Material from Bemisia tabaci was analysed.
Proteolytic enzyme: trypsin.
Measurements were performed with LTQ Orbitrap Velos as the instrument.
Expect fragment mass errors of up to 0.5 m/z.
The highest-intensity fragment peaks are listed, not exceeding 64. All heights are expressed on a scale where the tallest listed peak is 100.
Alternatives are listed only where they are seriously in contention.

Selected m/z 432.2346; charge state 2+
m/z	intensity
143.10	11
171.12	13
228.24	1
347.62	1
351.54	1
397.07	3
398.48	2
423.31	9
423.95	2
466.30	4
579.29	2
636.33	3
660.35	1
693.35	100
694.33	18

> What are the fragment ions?
466.30: y4, 636.33: y6 +GL, 693.35: y7 +G, 397.07: y8²⁺ +V, 171.12: b2 +AV, 228.24: b3 +G, 660.35: b7, 143.10: a2, 423.31: prec-H2O²⁺, 694.33: y7 iso1

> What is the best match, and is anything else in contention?
* AVGGLDFGK (0.99)